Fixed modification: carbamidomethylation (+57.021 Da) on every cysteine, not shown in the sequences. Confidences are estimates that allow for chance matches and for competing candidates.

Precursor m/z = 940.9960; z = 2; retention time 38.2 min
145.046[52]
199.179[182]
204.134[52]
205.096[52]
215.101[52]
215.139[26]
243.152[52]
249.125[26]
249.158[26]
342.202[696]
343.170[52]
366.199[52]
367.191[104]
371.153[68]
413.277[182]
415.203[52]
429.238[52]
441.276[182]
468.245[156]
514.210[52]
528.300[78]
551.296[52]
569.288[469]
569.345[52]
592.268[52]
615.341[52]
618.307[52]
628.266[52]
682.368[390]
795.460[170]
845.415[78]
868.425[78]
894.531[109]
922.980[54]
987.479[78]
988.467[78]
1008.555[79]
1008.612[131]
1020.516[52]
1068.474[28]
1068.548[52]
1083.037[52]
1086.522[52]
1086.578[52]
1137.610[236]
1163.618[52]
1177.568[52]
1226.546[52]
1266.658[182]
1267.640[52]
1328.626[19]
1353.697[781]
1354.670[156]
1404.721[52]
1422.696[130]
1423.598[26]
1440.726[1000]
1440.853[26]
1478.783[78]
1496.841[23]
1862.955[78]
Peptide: LLDVSSEENVLLTTYGK (confidence 0.99)
Modified residues: none | Formula: C83H137N19O30 | Monoisotopic mass: 1879.9779 Da | Matched intensity: 72% | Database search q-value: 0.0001 | Observed mass: 1879.977 Da
Peak annotations: 199.179 is a2 | 204.134 is y2 | 215.101 is int DV | 215.139 is int LT | 342.202 is b3 | 367.191 is y3 | 413.277 is a4 | 441.276 is b4 | 468.245 is y4 | 528.300 is b5 | 569.288 is y5 | 615.341 is b6 | 682.368 is y6 | 795.460 is y7 | 894.531 is y8 | 987.479 is b9 | 1008.555 is y9 | 1086.522 is b10 | 1137.610 is y10 | 1266.658 is y11 | 1353.697 is y12 | 1422.696 is y13-18 | 1440.726 is y13

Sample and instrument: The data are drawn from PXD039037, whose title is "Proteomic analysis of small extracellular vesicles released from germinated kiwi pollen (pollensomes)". Sampled organism(s): Actinidia chinensis. EVs pelleted by ultracentrifugation (100000 g) from germination medium, lysed in RIPA, S-trap trypsin digestion, RP-HPLC (C18 microflow) on TripleTOF 6600+, data-dependent acquisition (Top 30). Conditions of this sample: material: extracellular vesicles from pollen; treatment: germinated pollen; medium: germination medium (10% sucrose, boric acid, calcium nitrate). Digested with trypsin. MS instrument: TripleTOF 6600.